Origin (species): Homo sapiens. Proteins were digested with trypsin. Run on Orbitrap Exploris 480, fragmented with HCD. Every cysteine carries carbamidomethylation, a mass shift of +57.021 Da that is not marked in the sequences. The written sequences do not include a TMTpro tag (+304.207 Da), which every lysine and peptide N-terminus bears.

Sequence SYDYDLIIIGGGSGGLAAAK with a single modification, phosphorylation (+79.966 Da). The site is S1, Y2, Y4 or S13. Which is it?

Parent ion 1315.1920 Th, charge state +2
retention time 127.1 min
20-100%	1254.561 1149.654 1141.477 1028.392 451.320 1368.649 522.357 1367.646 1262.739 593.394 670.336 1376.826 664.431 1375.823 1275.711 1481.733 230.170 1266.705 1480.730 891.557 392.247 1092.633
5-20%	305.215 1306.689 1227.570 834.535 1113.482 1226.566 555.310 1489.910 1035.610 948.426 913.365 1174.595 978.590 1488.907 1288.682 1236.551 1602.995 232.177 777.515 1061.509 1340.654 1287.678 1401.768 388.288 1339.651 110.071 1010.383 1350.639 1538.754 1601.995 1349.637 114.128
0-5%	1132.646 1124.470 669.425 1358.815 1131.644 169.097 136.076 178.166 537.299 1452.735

Site: Y4. Peptide: SYDY[Phospho]DLIIIGGGSGGLAAAK. The ion evidence from b2 at 555.310 and b3 at 670.336 matches a modified Y4 and not a modification on Y2. A modification at Y4 accounts for b1 at 392.247, b2 at 555.310 and b3 at 670.336, whereas one at S1 does not. The ion evidence from b6 at 1141.477, y11 at 1149.654 and b7 at 1254.561 matches a modified Y4 and not a modification on S13.

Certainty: 99%
Annotation: 136.076 (imm. Y), 305.215 (cleaved tag), 392.247 (b1), 451.320 (y1), 522.357 (y2), 537.299 (b2-H2O), 555.310 (b2), 593.394 (y3), 664.431 (y4), 670.336 (b3), 777.515 (y5), 834.535 (y6), 891.557 (y7), 913.365 (b4), 978.590 (y8), 1010.383 (b5-H2O), 1028.392 (b5), 1035.610 (y9), 1092.633 (y10), 1113.482 (a6), 1131.644 (y11-H2O), 1132.646 (y11-H2O 13C), 1141.477 (b6), 1149.654 (y11), 1226.566 (a7), 1227.570 (a7 13C), 1236.551 (b7-H2O), 1254.561 (b7), 1262.739 (y12), 1306.689 (p-NH3++), 1339.651 (a8), 1340.654 (a8 13C), 1349.637 (b8-H2O), 1350.639 (b8-H2O 13C), 1367.646 (b8), 1368.649 (b8 13C), 1375.823 (y13), 1376.826 (y13 13C), 1452.735 (a9), 1480.730 (b9), 1481.733 (b9 13C), 1488.907 (y14), 1489.910 (y14 13C), 1601.995 (y15), 1602.995 (y15 13C)